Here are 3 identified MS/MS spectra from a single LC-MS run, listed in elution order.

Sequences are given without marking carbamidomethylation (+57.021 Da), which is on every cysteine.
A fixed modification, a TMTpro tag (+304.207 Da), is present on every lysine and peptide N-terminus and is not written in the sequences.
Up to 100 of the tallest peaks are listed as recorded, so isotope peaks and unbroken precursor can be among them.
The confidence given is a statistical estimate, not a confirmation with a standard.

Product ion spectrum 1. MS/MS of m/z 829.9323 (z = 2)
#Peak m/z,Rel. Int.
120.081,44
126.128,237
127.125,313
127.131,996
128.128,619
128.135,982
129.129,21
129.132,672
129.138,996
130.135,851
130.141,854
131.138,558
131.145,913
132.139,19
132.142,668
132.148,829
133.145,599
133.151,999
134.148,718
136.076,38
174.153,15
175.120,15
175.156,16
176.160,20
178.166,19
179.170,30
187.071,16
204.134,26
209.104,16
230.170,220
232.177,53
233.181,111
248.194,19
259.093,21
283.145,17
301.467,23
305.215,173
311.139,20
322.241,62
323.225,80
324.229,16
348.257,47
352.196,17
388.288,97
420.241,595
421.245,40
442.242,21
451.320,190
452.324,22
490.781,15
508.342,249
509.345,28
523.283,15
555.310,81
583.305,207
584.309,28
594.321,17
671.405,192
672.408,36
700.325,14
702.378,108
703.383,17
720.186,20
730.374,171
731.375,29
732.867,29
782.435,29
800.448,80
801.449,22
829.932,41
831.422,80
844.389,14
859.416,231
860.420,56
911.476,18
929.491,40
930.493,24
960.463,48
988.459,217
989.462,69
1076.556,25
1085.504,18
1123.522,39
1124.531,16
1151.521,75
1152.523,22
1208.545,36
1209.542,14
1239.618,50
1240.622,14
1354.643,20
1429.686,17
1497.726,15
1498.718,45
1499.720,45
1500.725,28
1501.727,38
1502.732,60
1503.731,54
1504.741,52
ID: DYFEEYGK (near certain, 99%)
PTMs: only the fixed ones
Molecular formula: C65[13C]14H113N11[15N]4O23
Residues the ladder does not order: none
Fragment annotation:
  133.151 reporter
  129.138 reporter
  127.131 reporter
  128.135 reporter
  131.145 reporter
  130.141 reporter
  130.135 reporter
  132.148 reporter
  134.148 reporter
  129.132 reporter
  132.142 reporter
  128.128 reporter
  133.145 reporter
  420.241 b1
  131.138 reporter
  127.125 reporter
  508.342 y2
  126.128 reporter
  859.416 b4
  988.459 b5
  583.305 b2
  671.405 y3
  451.320 y1
  305.215 tag ion
  730.374 b3
  702.378 a3
  555.310 a2
  800.448 y4
  831.422 a4
  1151.521 b6
  989.462 b5 isotope
  860.420 b4 isotope
  1239.618 y7
  960.463 a5
  120.081 imm(F)
  829.932 precursor++
  929.491 y5
  421.245 b1 isotope
  1123.522 a6
  136.076 imm(Y)
  672.408 y3 isotope
  1208.545 b7
  782.435 y4-H2O
  731.375 b3 isotope
  509.345 y2 isotope
  584.309 b2 isotope
  1076.556 y6
  930.493 y5 isotope
  801.449 y4 isotope
  1152.523 b6 isotope
  452.324 y1 isotope
  129.129 reporter
  259.093 int EE
  311.139 int YF
  132.139 reporter
  911.476 y5-H2O
  283.145 int YF-CO
  703.383 a3 isotope
  1124.531 a6 isotope
  1240.622 y7 isotope
  1209.542 b7 isotope

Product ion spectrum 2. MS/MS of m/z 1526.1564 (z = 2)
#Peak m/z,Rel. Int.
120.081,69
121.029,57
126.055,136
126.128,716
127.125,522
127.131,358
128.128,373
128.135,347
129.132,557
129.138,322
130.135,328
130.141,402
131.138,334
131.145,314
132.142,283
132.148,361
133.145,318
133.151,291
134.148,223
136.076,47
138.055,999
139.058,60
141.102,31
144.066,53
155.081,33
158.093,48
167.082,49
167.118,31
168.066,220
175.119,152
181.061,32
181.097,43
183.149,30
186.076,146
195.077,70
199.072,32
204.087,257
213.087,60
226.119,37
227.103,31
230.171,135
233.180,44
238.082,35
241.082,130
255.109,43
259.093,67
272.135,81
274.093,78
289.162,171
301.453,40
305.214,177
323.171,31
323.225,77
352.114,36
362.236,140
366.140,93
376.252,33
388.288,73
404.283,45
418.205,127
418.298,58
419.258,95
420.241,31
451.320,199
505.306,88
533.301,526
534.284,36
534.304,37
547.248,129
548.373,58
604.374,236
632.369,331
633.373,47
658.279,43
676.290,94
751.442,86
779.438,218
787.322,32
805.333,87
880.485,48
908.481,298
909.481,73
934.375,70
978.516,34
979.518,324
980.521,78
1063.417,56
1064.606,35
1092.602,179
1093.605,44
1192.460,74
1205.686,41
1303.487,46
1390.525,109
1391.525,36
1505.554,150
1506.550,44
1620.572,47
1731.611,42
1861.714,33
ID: GGNVFEALIQDDS[Phospho]EEEEEEEENR (near certain, 99%)
PTMs: phosphorylation on S13
Molecular formula: C116[13C]7H189N30[15N]2O56P
Residues the ladder does not order: Q10-E14
Fragment annotation:
  126.128 reporter
  129.132 reporter
  533.301 b3
  127.125 reporter
  130.141 reporter
  128.128 reporter
  132.148 reporter
  127.131 reporter
  128.135 reporter
  131.138 reporter
  632.369 b4
  130.135 reporter
  979.518 b7
  129.138 reporter
  133.145 reporter
  131.145 reporter
  908.481 b6
  133.151 reporter
  132.142 reporter
  604.374 a4
  134.148 reporter
  779.438 b5
  1092.602 b8
  305.214 tag ion
  289.162 y2
  175.119 y1
  1505.554 y12-H3PO4
  362.236 b1
  241.082 int EE-H2O
  547.248 y4
  418.205 y3
  1390.525 y11-H3PO4
  419.258 b2
  676.290 y5
  505.306 a3
  805.333 y6
  751.442 a5
  272.135 y2-NH3
  980.521 b7 isotope
  1192.460 y9
  909.481 b6 isotope
  934.375 y7
  120.081 imm(F)
  259.093 int EE
  1063.417 y8
  880.485 a6
  158.093 y1-NH3
  633.373 b4 isotope
  1620.572 y13-H3PO4
  1303.487 y10-H2O
  1093.605 b8 isotope
  1506.550 y12-H3PO4 isotope
  658.279 y5-H2O
  1205.686 b9
  534.304 b3 isotope
  1391.525 y11-H3PO4 isotope
  1064.606 a8
  1861.714 y15-H3PO4
  787.322 y6-H2O

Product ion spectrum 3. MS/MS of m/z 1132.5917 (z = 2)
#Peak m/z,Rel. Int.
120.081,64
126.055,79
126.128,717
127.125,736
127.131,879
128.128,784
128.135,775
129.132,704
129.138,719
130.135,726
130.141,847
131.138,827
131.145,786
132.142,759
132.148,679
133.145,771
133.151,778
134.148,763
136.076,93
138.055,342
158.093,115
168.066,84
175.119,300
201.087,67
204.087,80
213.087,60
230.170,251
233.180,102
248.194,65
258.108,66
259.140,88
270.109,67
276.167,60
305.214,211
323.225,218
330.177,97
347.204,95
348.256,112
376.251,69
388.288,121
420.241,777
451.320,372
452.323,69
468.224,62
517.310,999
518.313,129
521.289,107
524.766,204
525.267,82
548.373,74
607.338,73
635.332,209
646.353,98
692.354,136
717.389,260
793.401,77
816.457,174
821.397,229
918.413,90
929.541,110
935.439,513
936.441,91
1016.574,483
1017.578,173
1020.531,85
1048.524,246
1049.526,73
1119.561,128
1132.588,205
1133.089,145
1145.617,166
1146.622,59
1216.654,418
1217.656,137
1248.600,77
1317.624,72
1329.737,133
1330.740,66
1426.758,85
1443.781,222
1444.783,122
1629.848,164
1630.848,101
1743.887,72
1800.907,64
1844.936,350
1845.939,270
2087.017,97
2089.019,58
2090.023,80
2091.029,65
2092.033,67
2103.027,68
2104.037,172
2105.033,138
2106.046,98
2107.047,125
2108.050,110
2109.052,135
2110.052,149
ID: DTNGENIAESLVAEGLATR (near certain, 99%)
PTMs: only the fixed ones
Molecular formula: C88[13C]7H159N25[15N]2O36
Residues the ladder does not order: G15-L16
Fragment annotation:
  517.310 y5
  127.131 reporter
  130.141 reporter
  131.138 reporter
  131.145 reporter
  128.128 reporter
  133.151 reporter
  420.241 b1
  128.135 reporter
  133.145 reporter
  134.148 reporter
  132.142 reporter
  127.125 reporter
  130.135 reporter
  129.138 reporter
  126.128 reporter
  129.132 reporter
  132.148 reporter
  935.439 b6
  1016.574 y10
  1216.654 y12
  1844.936 y18
  175.119 y1
  1845.939 y18 isotope
  717.389 y7
  1048.524 b7
  821.397 b5
  1443.781 y14
  305.214 tag ion
  635.332 b3
  1132.588 precursor++
  816.457 y8
  1017.578 y10 isotope
  1145.617 y11
  1629.848 y16
  1133.089 precursor++ isotope
  1217.656 y12 isotope
  692.354 b4
  1329.737 y13
  518.313 y5 isotope
  1119.561 b8
  1444.783 y14 isotope
  158.093 y1-NH3
  929.541 y9
  521.289 b2
  1630.848 y16 isotope
  646.353 y6
  330.177 y3-NH3
  347.204 y3
  936.441 b6 isotope
  918.413 b6-NH3
  259.140 y2-NH3
  1426.758 y14-NH3
  1020.531 a7
  793.401 a5
  1248.600 b9
  607.338 a3
  1049.526 b7 isotope
  1743.887 y17
  1317.624 b10-H2O
  201.087 int AE
  1330.740 y13 isotope
  258.108 int AEG
  276.167 y2
  1146.622 y11 isotope

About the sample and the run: The sample was sourced from Mus musculus. Cells were lysed, digested, desalted and labelled with TMT16, then pooled. The pool was separated by high-pH HPLC into 40 fractions concatenated to 20. Phosphopeptides were enriched with TiO2 and analysed on a Q Exactive HF. Conditions of this sample: run type: fraction series; material: leukemia cells from xenograft; health: CRLF2-rearranged Ph-like B-cell acute lymphoblastic leukemia; treatment: ruxolitinib in vivo; extract: TiO2 phosphopeptide enrichment; mixed channels: ruxolitinib 0, 3, 7, 28, 56 days in two xenograft models; fraction: 19. The proteins underwent trypsin digestion. Tandem mass spectra were obtained on Q Exactive HF by means of HCD fragmentation.